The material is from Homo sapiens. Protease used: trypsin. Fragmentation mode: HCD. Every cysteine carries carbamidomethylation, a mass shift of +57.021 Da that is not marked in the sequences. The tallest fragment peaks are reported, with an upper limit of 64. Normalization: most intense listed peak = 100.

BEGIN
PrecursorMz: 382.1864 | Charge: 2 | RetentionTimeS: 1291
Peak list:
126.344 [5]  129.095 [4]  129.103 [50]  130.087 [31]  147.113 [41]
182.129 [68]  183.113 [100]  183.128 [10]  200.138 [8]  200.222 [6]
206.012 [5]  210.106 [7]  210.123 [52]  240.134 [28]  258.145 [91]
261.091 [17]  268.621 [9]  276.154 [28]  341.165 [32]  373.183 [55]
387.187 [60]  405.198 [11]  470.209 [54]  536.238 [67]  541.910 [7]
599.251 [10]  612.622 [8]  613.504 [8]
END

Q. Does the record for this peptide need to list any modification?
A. None.

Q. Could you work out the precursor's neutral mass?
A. Neutral mass = 2 × (m/z − 1.00728) = 762.358 Da.

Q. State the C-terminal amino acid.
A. K, lysine.

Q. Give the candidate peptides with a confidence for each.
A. QVMEEK
Estimated confidence: firm, 98%

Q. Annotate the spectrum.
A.
y2-18: 258.145
y4: 536.238
y3-18: 387.187
precursor-18(2+): 373.183
b4-18: 470.209
b2-18: 210.123
y1-18: 129.103
y1: 147.113
b3-18: 341.165
y1-17: 130.087
y2: 276.154
int. ME: 261.091
y3: 405.198
b5-18: 599.251
y4(2+): 268.621
a2: 200.138